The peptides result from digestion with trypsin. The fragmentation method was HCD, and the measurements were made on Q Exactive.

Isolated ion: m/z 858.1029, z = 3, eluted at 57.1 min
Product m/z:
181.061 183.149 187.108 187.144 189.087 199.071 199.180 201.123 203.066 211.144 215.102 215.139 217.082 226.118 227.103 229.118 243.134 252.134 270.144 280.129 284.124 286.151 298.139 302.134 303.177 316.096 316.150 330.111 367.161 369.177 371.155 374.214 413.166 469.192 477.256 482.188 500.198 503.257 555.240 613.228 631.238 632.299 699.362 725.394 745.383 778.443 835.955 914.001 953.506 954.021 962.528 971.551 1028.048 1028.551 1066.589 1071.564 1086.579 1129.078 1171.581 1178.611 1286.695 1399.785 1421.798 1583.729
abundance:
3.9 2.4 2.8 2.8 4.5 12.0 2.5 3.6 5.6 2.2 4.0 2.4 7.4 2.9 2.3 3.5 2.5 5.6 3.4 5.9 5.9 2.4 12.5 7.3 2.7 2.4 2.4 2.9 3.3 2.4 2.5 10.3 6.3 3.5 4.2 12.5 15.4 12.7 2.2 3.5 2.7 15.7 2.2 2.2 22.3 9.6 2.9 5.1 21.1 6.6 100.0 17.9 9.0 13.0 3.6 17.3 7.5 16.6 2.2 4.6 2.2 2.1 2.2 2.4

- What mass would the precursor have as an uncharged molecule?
  2571.287 Da, calculated as (m/z − 1.00728) × 3.

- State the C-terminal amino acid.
  Arginine (R)

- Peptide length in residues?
  23 residues in total.

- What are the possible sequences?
  ESVDSMPGVDRLSIDLLLEEAQR
Confidence: 99%
Alternatives: none close

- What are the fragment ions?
  y(2) 303.177
y(3) 374.214
y(4) 503.257
y(4)²⁺ 252.134
y(5) 632.299
y(6) 745.383
y(8) 971.551
y(9) 1086.579
y(11) 1286.695
y(12) 1399.785
y(13)²⁺ 778.443
y(14)²⁺ 835.955
y(16)²⁺ 914.001
y(17)²⁺ 962.528
y(18)²⁺ 1028.048
y(19)²⁺ 1071.564
y(20)²⁺ 1129.078
y(21)²⁺ 1178.611
b(2) 217.082
b(3) 316.150
y(2)-NH3 286.151
y(17)-NH3²⁺ 954.021
b(2)-H2O 199.071
b(3)-H2O 298.139
b(4)-H2O 413.166
b(5)-H2O 500.198
b(6)-H2O 631.238
b(15)-H2O 1583.729
a(2) 189.087
internal SV 187.108
internal LS 201.123
internal DS 203.066
internal VD 215.102
internal LE-CO 215.139
internal ID 229.118
internal LE 243.134
internal SVD-H2O 284.124
internal SVD 302.134
internal PGVD 369.177
y(18)²⁺ isotope 1028.551

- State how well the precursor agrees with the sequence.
  m/z (calc) = 858.1023; error = +0.7 ppm.